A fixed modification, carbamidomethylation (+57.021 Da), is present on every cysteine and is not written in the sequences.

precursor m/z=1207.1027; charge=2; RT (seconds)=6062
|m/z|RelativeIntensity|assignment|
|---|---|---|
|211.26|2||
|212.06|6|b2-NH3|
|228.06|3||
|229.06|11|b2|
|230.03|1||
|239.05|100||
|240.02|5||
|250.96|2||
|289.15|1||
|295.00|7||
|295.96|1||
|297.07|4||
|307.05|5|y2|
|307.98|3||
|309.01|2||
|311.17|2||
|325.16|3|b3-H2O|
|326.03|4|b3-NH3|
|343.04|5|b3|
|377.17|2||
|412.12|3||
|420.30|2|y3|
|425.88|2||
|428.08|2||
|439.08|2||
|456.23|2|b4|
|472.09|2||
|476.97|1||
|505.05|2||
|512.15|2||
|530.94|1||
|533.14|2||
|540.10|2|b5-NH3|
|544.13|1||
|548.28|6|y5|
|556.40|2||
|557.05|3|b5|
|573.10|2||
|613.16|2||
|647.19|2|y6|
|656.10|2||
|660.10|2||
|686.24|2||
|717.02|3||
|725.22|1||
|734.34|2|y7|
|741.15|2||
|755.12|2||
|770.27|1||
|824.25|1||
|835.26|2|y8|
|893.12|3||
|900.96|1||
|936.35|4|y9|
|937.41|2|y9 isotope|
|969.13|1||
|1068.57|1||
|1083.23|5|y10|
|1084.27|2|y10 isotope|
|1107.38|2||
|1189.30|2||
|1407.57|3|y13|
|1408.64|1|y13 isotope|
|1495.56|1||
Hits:
  NNNLTFNTSPNIFTTSVGALCK [very high]
Error: +6.8 ppm
Cleavages seen: 13 of 21
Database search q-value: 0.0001
Protein: Putative baseplate component (ORF73, F1D195)
Location: 203-224
Measured neutral mass: 2412.191 Da

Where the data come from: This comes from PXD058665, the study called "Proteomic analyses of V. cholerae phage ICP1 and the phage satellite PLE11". The study's record names Vibrio cholerae O1 biovar El Tor str. N16961 and Vibrio phage ICP1_2006_E. The sample: strain: ICP1_2006_Dha_E deltaCRISPR deltacas2-3; material: purified ICP1 virions; genotype: PLE-negative host; treatment: infection with ICP1_2006_Dha_E deltaCRISPR deltacas2-3 at MOI 2.5. Enzyme: trypsin. Instrument: Orbitrap Fusion Lumos, HCD. The fragment scans are low resolution (about ±0.5 m/z).